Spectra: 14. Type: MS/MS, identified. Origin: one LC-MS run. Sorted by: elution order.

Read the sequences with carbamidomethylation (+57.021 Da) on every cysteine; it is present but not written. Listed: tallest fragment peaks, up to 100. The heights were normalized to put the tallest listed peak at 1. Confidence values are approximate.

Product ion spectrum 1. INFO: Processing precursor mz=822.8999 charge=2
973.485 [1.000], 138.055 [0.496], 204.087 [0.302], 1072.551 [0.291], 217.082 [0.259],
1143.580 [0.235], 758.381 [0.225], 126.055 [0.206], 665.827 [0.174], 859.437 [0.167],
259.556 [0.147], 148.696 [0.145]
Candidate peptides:
- SEVDAAVNGGGQEQKR	very likely
Mass error: -0.7 ppm
Backbone bonds with an ion: 5 of 15
Precursor neutral mass: 1643.785 Da
Stretches of unproven order: S1-E2, V3-A5, G9-R16
Matched peaks: b2 at 217.08, y8 at 859.44, y9 at 973.49, y10 at 1072.55, y11 at 1143.58

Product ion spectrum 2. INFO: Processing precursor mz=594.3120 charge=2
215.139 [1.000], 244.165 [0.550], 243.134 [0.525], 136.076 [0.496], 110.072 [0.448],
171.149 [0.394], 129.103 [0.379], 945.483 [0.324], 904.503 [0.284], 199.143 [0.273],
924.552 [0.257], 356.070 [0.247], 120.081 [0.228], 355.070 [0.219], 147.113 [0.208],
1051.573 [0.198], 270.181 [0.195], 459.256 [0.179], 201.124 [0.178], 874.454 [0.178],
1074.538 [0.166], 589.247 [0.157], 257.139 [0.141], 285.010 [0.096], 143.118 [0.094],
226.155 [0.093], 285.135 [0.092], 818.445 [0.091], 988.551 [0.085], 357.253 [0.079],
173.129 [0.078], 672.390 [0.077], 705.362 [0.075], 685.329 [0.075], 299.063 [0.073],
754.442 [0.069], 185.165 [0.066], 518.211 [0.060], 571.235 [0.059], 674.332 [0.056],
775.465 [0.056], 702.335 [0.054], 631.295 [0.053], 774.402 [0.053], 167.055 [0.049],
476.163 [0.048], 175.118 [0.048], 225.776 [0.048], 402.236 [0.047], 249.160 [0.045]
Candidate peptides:
- LEASDSDLLPK	near certain
Mass error: +1.1 ppm
Backbone bonds with an ion: 7 of 10
Precursor neutral mass: 1186.609 Da
Stretches of unproven order: S4-D5, S6-L8
Matched peaks: y1-H2O at 129.10, y1 at 147.11, a2 at 215.14, y2-H2O at 226.16, b2 at 243.13, y2 at 244.17, y3 at 357.25, y6 at 672.39, y8 at 874.45, y9 at 945.48, y10 at 1074.54

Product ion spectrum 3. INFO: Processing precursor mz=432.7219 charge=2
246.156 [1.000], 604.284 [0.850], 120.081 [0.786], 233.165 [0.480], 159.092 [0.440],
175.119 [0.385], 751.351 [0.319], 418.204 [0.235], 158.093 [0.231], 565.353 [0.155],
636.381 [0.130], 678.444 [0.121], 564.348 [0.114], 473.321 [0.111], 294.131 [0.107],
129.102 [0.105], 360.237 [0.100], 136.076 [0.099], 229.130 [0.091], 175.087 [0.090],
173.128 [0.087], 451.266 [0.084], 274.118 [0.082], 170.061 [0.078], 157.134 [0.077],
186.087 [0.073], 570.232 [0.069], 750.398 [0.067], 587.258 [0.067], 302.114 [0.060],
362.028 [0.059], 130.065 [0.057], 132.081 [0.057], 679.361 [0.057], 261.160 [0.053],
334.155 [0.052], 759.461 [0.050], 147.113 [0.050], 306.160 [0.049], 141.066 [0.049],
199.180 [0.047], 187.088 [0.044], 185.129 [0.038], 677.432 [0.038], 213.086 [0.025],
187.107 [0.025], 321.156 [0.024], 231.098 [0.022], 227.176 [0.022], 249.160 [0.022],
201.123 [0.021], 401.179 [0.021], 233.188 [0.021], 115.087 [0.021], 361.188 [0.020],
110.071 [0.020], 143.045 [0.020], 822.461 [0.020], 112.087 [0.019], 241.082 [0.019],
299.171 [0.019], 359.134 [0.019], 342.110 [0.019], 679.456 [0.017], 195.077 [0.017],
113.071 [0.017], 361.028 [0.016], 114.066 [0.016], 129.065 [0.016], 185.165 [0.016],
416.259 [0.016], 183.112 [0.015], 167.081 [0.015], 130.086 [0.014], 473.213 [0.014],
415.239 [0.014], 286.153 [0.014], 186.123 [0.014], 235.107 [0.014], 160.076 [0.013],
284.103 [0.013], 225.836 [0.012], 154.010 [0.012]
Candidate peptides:
- IFWGDAR	near certain
Mass error: +0.3 ppm
Backbone bonds with an ion: 5 of 6
Precursor neutral mass: 863.429 Da
Stretches of unproven order: G4-D5
Matched peaks: immonium R-NH3 at 112.09, immonium F at 120.08, y1-NH3 at 158.09, immonium W at 159.09, y1 at 175.12, y2-NH3 at 229.13, a2 at 233.17, y2 at 246.16, b2 at 261.16, y5-NH3 2+ at 294.13, internal-FW-CO at 306.16, internal-FW at 334.16, internal-WGD at 359.13, y4-NH3 at 401.18, y4 at 418.20, y5-NH3 at 587.26, y5 at 604.28, y6 at 751.35

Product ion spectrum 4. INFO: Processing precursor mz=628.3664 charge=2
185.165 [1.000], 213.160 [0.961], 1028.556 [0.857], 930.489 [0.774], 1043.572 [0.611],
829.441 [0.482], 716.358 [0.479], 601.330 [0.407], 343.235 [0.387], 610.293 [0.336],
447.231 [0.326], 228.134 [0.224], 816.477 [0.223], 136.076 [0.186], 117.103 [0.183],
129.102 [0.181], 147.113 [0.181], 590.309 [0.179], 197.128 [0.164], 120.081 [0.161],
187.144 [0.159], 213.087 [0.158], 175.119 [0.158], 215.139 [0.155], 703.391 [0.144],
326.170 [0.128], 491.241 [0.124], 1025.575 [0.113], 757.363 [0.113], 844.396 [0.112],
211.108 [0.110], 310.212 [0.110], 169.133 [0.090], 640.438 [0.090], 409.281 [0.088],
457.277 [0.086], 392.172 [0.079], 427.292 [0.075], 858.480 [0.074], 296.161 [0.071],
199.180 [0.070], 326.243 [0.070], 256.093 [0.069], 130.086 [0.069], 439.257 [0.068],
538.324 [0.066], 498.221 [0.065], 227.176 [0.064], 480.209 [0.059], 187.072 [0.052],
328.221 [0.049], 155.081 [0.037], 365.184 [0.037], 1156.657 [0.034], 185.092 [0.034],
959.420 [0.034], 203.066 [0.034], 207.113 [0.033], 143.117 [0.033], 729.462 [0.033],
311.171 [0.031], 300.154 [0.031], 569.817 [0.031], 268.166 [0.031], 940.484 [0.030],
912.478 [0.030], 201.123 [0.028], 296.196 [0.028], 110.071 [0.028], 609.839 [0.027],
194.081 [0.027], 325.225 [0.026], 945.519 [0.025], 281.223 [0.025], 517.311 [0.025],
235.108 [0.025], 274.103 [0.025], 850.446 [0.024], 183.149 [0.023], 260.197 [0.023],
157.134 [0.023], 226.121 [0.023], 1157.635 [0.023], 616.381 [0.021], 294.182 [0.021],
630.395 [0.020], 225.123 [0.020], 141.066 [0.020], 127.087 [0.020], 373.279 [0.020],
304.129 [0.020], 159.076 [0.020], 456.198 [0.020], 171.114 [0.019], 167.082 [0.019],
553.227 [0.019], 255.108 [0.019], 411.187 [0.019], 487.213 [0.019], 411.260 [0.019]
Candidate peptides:
- VLLTLDGSNPVK	near certain
Mass error: -0.1 ppm
Backbone bonds with an ion: 9 of 11
Precursor neutral mass: 1254.718 Da
Stretches of unproven order: G7-S8, P10-V11
Matched peaks: y1-H2O at 129.10, y1-NH3 at 130.09, y1 at 147.11, internal-PV-CO at 169.13, a2 at 185.17, internal-LT-CO at 187.14, internal-PV at 197.13, internal-LL-CO at 199.18, b2 at 213.16, internal-LT at 215.14, internal-LL at 227.18, internal-LLT-H2O at 310.21, internal-NPV at 311.17, y3-H2O at 325.23, b3 at 326.24, internal-LLT at 328.22, y3 at 343.24, b4-H2O at 409.28, b4 at 427.29, y4 at 457.28, y6 at 601.33, y7 at 716.36, y8 at 829.44, y9-H2O at 912.48, y9 at 930.49, y10 at 1043.57, y11 at 1156.66

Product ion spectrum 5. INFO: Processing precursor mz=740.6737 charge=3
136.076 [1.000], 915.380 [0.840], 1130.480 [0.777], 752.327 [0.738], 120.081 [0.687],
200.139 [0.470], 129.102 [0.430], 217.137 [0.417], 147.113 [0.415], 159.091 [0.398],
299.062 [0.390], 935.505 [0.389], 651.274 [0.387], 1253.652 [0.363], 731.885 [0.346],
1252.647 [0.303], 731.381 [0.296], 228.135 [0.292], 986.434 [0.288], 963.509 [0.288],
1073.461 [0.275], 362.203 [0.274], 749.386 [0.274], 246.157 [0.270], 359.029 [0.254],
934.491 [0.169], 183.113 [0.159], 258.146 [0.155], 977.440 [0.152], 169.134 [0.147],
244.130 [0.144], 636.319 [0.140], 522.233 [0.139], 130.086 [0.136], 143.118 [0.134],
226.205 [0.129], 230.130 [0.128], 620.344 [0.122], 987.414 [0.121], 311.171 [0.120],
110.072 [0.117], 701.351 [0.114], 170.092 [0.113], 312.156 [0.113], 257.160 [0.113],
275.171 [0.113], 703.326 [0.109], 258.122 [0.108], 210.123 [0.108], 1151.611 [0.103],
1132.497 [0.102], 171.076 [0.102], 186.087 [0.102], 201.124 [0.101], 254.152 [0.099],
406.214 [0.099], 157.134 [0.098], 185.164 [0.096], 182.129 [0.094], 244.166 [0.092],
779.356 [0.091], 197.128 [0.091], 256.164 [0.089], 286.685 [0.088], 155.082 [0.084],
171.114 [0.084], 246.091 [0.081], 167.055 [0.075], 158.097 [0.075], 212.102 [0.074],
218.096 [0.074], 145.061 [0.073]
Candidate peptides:
- WASTAFGAGAGLGSAYTECSQK	near certain
Mass error: +1.8 ppm
Backbone bonds with an ion: 12 of 21
Precursor neutral mass: 2218.999 Da
Stretches of unproven order: W1-A2, S3-G11
Matched peaks: immonium F at 120.08, y1-H2O at 129.10, y1-NH3 at 130.09, immonium Y at 136.08, internal-GL-CO at 143.12, internal-GS at 145.06, y1 at 147.11, immonium W at 159.09, internal-GL at 171.11, internal-GAG at 186.09, internal-GLG at 228.14, a2 at 230.13, y2-H2O at 257.16, b2 at 258.12, y2-NH3 at 258.15, y2 at 275.17, y3 at 362.20, y4 at 522.23, y5 at 651.27, b7-H2O at 703.33, y6 at 752.33, y7 at 915.38, b11 at 977.44, y8 at 986.43, y9 at 1073.46, y10 at 1130.48

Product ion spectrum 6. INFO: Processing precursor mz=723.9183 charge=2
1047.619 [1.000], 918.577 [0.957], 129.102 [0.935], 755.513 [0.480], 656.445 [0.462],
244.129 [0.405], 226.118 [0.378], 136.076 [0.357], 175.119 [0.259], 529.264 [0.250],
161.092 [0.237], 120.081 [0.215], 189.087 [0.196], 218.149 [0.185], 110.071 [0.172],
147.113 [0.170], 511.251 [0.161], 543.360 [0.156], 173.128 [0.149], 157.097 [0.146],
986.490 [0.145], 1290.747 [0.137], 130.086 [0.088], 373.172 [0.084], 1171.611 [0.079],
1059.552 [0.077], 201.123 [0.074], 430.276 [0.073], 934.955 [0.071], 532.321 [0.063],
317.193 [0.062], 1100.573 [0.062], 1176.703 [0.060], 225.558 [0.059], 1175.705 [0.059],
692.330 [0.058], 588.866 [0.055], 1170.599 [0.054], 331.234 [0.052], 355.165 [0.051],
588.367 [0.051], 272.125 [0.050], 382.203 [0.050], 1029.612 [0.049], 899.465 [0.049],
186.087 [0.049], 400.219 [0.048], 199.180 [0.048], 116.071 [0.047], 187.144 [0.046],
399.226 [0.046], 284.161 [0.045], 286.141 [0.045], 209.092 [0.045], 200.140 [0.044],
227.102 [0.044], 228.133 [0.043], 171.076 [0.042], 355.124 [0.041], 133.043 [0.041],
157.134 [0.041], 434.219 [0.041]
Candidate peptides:
- GVDKEYVLLLAAR	near certain
Mass error: -1.5 ppm
Backbone bonds with an ion: 10 of 12
Precursor neutral mass: 1445.822 Da
Stretches of unproven order: G1-V2
Matched peaks: a2 at 129.10, immonium Y at 136.08, b2 at 157.10, y1 at 175.12, a3 at 244.13, b3 at 272.13, y3 at 317.19, internal-DKE at 373.17, b4-H2O at 382.20, b4 at 400.22, y4 at 430.28, b5-H2O at 511.25, b5 at 529.26, y5 at 543.36, y10 2+ at 588.37, y10 2+ isotope at 588.87, y6 at 656.45, b6 at 692.33, y7 at 755.51, y8 at 918.58, y9-H2O at 1029.61, y9 at 1047.62, y10 at 1175.71, y10 isotope at 1176.70, y11 at 1290.75

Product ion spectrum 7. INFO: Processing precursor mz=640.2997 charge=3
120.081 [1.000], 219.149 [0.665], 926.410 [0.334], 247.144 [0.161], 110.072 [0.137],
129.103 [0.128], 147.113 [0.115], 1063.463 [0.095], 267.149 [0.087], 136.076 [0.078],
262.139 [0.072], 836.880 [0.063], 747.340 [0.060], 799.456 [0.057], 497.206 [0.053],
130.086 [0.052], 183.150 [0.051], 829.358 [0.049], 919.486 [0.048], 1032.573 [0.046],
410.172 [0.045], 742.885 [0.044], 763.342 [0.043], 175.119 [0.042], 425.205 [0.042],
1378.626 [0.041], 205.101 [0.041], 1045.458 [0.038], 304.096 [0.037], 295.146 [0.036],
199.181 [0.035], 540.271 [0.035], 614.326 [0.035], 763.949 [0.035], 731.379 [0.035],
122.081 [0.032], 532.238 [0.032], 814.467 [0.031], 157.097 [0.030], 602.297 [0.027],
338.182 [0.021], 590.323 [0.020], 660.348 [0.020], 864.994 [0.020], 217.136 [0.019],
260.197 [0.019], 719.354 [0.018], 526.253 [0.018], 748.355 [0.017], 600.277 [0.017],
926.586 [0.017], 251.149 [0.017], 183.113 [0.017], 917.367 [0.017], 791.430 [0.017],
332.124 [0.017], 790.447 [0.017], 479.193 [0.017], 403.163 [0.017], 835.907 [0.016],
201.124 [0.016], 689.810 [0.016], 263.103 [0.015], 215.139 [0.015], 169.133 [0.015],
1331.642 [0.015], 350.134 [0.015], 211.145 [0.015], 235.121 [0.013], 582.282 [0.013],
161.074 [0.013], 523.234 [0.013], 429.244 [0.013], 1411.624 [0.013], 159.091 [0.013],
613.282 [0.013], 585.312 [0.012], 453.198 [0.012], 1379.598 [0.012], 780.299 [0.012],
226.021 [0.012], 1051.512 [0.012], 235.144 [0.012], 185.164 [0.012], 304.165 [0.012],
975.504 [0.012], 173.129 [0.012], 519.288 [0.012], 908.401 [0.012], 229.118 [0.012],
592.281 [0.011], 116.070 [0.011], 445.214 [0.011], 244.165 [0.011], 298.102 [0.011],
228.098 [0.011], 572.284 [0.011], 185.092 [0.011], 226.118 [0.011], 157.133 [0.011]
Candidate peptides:
- FVFFDSIHPSESTYDK	near certain
Mass error: -0.6 ppm
Backbone bonds with an ion: 11 of 15
Precursor neutral mass: 1917.877 Da
Stretches of unproven order: F1-V2, D5-I7, S10-E11
Matched peaks: immonium H at 110.07, immonium F at 120.08, y1-H2O at 129.10, y1-NH3 at 130.09, immonium Y at 136.08, y1 at 147.11, internal-PS-CO at 157.10, internal-SI-CO at 173.13, internal-SI-H2O at 183.11, internal-PS at 185.09, internal-SI at 201.12, a2 at 219.15, internal-HP at 235.12, b2 at 247.14, internal-IH at 251.15, y2 at 262.14, internal-FD at 263.10, internal-FF-CO at 267.15, internal-FF at 295.15, internal-FDS-H2O at 332.12, internal-SIH at 338.18, internal-FDS at 350.13, internal-FFD at 410.17, y3 at 425.21, internal-FFDS at 497.21, y9-H2O 2+ at 523.23, y4 at 526.25, y9 2+ at 532.24, y5 at 613.28, y12 2+ at 689.81, y13 2+ at 763.34, y7 at 829.36, y14 2+ at 836.88, y8-H2O at 908.40, y8 at 926.41, y9-H2O at 1045.46, y9 at 1063.46, y12 at 1378.63

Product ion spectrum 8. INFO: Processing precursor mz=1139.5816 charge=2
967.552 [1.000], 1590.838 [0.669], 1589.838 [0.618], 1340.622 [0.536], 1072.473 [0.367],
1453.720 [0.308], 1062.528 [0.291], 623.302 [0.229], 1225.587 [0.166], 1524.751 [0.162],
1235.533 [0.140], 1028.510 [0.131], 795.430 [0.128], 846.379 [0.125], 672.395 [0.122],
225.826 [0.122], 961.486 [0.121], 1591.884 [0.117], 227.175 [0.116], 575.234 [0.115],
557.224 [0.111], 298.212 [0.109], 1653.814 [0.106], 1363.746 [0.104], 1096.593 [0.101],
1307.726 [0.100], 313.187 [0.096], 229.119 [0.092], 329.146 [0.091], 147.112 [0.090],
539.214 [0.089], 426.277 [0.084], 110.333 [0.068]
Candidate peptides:
- ILAAGAEQAIDYTSEDAEVALK	very likely
Mass error: +4.8 ppm
Backbone bonds with an ion: 10 of 21
Precursor neutral mass: 2277.149 Da
Stretches of unproven order: A4-G5, A6-Q8, S14-L21
Matched peaks: y1 at 147.11, b2 at 227.18, b3 at 298.21, internal-QAI at 313.19, internal-AEQ at 329.15, b5 at 426.28, y9 at 961.49, y10 at 1062.53, y11 at 1225.59, y12 at 1340.62, y13 at 1453.72, y14 at 1524.75

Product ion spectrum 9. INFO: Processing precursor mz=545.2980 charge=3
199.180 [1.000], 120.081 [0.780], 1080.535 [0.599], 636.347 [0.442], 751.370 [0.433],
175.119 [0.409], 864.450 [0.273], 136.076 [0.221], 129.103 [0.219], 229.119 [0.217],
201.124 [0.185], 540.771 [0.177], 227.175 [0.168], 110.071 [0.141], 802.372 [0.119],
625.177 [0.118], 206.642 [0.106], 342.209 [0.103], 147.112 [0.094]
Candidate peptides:
- LILDVSELDGFEKR	very likely
Mass error: -0.1 ppm
Backbone bonds with an ion: 6 of 13
Precursor neutral mass: 1632.872 Da
Stretches of unproven order: L3-V5, S6-E7, G10-K13
Matched peaks: immonium F at 120.08, y1 at 175.12, a2 at 199.18, internal-LD-CO at 201.12, b2 at 227.18, internal-LD at 229.12, y9 2+ at 540.77, y5 at 636.35, y6 at 751.37, y7 at 864.45, y9 at 1080.54

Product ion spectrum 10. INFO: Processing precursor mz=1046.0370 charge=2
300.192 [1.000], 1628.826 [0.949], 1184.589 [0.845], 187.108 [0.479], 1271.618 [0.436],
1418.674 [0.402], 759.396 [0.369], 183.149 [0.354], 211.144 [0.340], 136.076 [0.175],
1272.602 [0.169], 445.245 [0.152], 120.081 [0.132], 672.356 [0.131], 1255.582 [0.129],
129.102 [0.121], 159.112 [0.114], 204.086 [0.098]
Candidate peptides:
- SVIYPIFSPVNDSPEAEVK	very likely
Mass error: +1.1 ppm
Backbone bonds with an ion: 8 of 18
Precursor neutral mass: 2090.059 Da
Stretches of unproven order: S1-V2, P5-I6, P9-D12, P14-K19
Matched peaks: immonium F at 120.08, y1-H2O at 129.10, immonium Y at 136.08, a2 at 159.11, internal-PI-CO at 183.15, b2 at 187.11, internal-PI at 211.14, b3 at 300.19, b4-H2O at 445.25, y6 at 672.36, y7 at 759.40, y11 at 1184.59, y12 at 1271.62, y13 at 1418.67, y15 at 1628.83

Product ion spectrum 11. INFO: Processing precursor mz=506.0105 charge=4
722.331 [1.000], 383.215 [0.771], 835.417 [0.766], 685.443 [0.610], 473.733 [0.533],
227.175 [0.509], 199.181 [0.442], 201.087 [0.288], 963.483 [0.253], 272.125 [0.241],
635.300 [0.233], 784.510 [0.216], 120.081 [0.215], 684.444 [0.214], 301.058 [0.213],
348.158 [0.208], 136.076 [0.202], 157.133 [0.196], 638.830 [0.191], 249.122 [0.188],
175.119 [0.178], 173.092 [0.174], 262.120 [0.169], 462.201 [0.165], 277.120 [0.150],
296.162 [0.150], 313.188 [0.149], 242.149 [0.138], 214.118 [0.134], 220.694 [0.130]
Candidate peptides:
- VNFEAIAEALQISHDHAR	very likely
Mass error: +0.1 ppm
Backbone bonds with an ion: 7 of 17
Precursor neutral mass: 2020.013 Da
Stretches of unproven order: V1-N2, F3-L10, H14-D15, H16-A17
Matched peaks: immonium F at 120.08, internal-EA-CO at 173.09, y1 at 175.12, internal-EA at 201.09, b2 at 214.12, internal-LQ at 242.15, internal-FE-CO at 249.12, internal-NF at 262.12, internal-AEA at 272.13, internal-FE at 277.12, internal-ALQ at 313.19, internal-FEA at 348.16, y3 at 383.22, internal-NFEA at 462.20, y8-NH3 2+ at 473.73, y5 at 635.30, y6 at 722.33, y7 at 835.42, y8 at 963.48

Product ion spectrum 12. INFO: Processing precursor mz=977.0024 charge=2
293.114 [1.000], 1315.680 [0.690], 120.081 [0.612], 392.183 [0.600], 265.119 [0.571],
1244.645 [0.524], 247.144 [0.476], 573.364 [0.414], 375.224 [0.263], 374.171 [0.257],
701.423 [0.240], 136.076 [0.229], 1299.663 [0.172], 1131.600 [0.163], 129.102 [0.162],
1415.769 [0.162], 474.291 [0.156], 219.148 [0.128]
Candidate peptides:
- EYVFVANSDNLGAVVDLK	very likely
Mass error: +0.6 ppm
Backbone bonds with an ion: 8 of 17
Precursor neutral mass: 1951.990 Da
Stretches of unproven order: E1-Y2, F4-V5, N7-L11, G12-A13, D16-K18
Matched peaks: immonium F at 120.08, y1-H2O at 129.10, immonium Y at 136.08, internal-VF-CO at 219.15, internal-VF at 247.14, a2 at 265.12, b2 at 293.11, b3-H2O at 374.17, y3 at 375.22, b3 at 392.18, y4 at 474.29, y5 at 573.36, y7 at 701.42, y12 at 1244.65, y13 at 1315.68

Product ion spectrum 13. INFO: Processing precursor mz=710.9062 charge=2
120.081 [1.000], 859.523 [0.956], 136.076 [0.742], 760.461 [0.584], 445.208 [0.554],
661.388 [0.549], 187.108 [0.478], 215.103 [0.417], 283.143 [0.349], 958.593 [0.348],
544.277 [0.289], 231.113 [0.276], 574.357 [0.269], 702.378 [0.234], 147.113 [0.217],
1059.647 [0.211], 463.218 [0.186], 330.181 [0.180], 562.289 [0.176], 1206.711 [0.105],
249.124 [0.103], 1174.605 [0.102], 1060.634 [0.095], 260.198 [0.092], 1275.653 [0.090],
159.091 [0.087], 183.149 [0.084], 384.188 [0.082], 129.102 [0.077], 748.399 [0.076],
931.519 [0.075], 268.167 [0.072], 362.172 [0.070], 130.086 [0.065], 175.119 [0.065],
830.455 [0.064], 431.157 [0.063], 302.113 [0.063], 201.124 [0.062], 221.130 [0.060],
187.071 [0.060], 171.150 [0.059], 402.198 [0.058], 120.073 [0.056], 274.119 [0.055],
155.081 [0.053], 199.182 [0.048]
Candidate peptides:
- DVFTVVVSGGSLIK	near certain
Mass error: +0.4 ppm
Backbone bonds with an ion: 9 of 13
Precursor neutral mass: 1419.798 Da
Stretches of unproven order: D1-V2, G9-L12
Matched peaks: immonium F at 120.08, y1-H2O at 129.10, y1-NH3 at 130.09, y1 at 147.11, a2 at 187.11, internal-TV at 201.12, b2 at 215.10, internal-FT-CO at 221.13, internal-FT-H2O at 231.11, internal-FT at 249.12, y2 at 260.20, b3 at 362.17, b4-H2O at 445.21, b4 at 463.22, b5-H2O at 544.28, b5 at 562.29, y6 at 574.36, y7 at 661.39, y8 at 760.46, y9 at 859.52, y10 at 958.59, y11 at 1059.65, y12 at 1206.71

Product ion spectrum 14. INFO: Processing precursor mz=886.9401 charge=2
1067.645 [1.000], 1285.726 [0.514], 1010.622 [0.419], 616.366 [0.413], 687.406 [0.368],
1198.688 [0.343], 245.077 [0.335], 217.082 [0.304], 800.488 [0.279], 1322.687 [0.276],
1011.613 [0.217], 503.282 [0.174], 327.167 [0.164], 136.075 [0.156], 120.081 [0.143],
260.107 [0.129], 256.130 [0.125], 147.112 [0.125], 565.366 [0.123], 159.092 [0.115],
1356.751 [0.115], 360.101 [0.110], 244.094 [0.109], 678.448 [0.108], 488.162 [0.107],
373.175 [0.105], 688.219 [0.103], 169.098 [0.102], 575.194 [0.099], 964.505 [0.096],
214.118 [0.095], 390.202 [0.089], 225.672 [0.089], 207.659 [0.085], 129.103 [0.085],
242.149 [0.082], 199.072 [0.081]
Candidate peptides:
- DEDGASMGPLLALLQDK	near certain
Mass error: -0.3 ppm
Backbone bonds with an ion: 13 of 16
Precursor neutral mass: 1771.866 Da
Stretches of unproven order: D1-E2, P9-L10, Q15-D16
Matched peaks: y1-H2O at 129.10, y1 at 147.11, a2 at 217.08, internal-LQ at 242.15, internal-QD at 244.09, b2 at 245.08, b3 at 360.10, y3-NH3 at 373.18, y3 at 390.20, b5 at 488.16, y4 at 503.28, b6 at 575.19, y5 at 616.37, y6 at 687.41, b7-H2O at 688.22, y7 at 800.49, y9 at 1010.62, y10 at 1067.65, y11 at 1198.69, y12 at 1285.73, y13 at 1356.75

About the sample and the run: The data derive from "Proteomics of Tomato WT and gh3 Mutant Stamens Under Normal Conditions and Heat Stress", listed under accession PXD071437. This one is from Solanum lycopersicum. Experimental condition: strain: Micro-Tom; material: stamens from 10 mm floral buds. The proteins had been digested by trypsin. Source instrument: Q Exactive.